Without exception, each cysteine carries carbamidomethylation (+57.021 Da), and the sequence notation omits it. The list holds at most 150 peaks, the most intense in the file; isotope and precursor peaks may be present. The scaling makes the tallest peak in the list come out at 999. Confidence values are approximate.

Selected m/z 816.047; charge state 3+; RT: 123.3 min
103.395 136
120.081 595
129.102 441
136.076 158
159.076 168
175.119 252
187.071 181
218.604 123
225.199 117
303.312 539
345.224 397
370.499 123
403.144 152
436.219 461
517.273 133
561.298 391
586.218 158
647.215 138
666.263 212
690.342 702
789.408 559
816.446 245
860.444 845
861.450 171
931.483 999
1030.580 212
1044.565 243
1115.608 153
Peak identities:
175.119,y1
345.224,y3
561.298,y5
690.342,y6
789.408,y7
860.444,y8
931.483,y9
1044.565,y10
1115.608,y11
187.071,b2
403.144,b4
647.215,b6
159.076,a2
861.450,y8 isotope
Peptide matches:
#1 DADTDEAAAEEAAAALAAVETDIGR (0.99)
Modifications: none; Elemental formula: C99H160N28O44; Share of listed intensity explained: 59%; Peptide ends: one end was not made by the enzyme; Residues whose order the peaks leave open: D1-A2, D3-T4, D5-E6, A7-A14, T21-D22, I23-G24

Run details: Proteolysis: trypsin. Measured on Q Exactive HF.